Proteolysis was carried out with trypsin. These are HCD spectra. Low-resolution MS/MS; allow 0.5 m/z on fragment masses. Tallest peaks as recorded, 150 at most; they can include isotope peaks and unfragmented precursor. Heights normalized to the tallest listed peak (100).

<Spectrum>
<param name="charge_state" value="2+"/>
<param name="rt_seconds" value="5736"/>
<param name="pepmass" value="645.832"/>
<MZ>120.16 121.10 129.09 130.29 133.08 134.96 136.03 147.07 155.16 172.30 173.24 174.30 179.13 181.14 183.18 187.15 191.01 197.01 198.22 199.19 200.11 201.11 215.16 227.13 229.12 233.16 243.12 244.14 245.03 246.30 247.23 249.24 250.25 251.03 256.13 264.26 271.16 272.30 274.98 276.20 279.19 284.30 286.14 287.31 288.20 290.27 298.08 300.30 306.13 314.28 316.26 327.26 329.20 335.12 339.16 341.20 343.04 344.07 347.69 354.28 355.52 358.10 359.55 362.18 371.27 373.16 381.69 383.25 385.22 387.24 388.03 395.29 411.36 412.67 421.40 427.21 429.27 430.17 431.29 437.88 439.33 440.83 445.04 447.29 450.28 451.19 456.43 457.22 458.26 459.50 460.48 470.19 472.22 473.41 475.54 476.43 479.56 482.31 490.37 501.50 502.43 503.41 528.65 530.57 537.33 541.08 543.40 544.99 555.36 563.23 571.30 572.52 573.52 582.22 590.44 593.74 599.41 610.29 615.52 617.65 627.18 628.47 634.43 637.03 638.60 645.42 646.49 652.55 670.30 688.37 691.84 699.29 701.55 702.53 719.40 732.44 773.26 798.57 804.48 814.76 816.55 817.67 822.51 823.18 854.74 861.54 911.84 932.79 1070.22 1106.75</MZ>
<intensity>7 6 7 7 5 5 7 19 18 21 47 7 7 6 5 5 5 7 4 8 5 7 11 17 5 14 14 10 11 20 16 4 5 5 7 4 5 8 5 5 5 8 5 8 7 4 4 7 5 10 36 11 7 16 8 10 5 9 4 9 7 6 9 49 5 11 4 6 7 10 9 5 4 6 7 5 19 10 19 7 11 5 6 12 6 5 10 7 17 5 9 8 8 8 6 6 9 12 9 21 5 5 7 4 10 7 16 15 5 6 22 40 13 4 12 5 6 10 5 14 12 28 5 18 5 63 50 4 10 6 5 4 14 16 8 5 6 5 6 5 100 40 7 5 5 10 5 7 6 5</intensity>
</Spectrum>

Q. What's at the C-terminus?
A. Lysine, symbol K.

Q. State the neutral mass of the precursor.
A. That works out to 1289.649 Da: (m/z − 1.00728) × 2.

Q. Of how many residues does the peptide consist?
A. It contains 12 residues.

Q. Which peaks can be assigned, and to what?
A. {"147.07": "y_1+", "246.30": "y_2+", "501.50": "y_5+", "572.52": "y_6+", "701.55": "y_7+", "816.55": "y_8+", "362.18": "b_3+", "719.40": "b_6+", "861.54": "b_8+", "798.57": "y_8-H2O+", "458.26": "b_4-NH3+", "447.29": "a_4+", "590.44": "b_5+ or y_11++", "637.03": "p-H2O++", "502.43": "y_5+ M+1", "573.52": "y_6+ M+1", "817.67": "y_8+ M+1"}

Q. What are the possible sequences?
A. {"(pyro)-QYSIDEAAALVK": 0.99}